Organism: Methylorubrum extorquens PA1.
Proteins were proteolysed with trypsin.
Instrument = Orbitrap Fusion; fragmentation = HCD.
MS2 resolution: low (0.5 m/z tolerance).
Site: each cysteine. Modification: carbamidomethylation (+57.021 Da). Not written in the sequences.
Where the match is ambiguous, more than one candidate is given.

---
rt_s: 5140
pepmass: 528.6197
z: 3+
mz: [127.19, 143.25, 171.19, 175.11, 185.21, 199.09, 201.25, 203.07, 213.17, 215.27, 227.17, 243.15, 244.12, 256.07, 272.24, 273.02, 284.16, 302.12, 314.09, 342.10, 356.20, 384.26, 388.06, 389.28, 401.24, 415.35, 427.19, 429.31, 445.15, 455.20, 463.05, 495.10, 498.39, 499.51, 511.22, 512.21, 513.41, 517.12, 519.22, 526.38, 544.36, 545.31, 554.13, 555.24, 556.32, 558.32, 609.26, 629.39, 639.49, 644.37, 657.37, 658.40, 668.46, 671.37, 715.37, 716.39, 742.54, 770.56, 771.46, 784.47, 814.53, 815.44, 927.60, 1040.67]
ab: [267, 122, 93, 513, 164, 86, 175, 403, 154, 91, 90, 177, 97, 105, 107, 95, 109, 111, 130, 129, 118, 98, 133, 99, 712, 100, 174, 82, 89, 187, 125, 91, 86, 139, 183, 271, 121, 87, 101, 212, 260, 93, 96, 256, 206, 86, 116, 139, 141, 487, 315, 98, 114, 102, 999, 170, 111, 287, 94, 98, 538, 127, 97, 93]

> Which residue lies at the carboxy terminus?
That is arginine (R).

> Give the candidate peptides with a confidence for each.
AMVLELLVADQPER
Probability correct: 0.99
Also possible: n/a

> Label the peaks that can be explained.
175.11 (y1); 201.25 (y3^2); 203.07 (b2); 284.16 (b3-H2O); 302.12 (b3); 384.26 (y3-NH3); 401.24 (y3); 415.35 (b4); 544.36 (b5); 545.31 (b5 isotope); 629.39 (a6); 644.37 (y5); 657.37 (b6); 658.40 (b6 isotope); 715.37 (y6); 716.39 (y6 isotope); 770.56 (b7); 771.46 (b7 isotope); 814.53 (y7); 815.44 (y7 isotope); 927.60 (y8); 1040.67 (y9)